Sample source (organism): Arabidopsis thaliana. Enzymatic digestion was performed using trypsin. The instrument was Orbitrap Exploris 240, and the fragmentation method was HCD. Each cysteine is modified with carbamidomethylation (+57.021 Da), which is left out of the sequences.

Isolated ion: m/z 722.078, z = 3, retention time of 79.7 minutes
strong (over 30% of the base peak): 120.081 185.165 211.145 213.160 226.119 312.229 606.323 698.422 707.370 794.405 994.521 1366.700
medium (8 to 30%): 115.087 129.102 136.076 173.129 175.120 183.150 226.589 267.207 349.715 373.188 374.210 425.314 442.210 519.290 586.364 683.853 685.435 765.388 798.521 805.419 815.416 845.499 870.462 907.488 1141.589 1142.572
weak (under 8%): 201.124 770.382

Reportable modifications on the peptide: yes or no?
No, nothing to report.

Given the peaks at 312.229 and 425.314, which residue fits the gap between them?
gap=113.085; residue=leucine or isoleucine (L/I); residue mass=113.084

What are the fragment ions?
mz,ion
120.081,imm. F
136.076,imm. Y
173.129,int SI-28
175.120,y1
183.150,int LP-28
185.165,a2
201.124,int SI
211.145,int LP
213.160,b2
226.119,int PQ
312.229,b3
373.188,int PQF
374.210,int PLY
425.314,b4
519.290,y5
606.323,y6
683.853,y13(2+)
707.370,y7
765.388,y14(2+)
794.405,y8
798.521,b7
870.462,y16(2+)
907.488,y9
994.521,y10
1141.589,y11
1366.700,y13

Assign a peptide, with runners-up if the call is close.
LVVLPLYPQFSISTSGSSLR - 0.99

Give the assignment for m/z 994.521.
The annotation at m/z 994.521 is y10, which stands for the last 10 residues (SISTSGSSLR), charge 1+.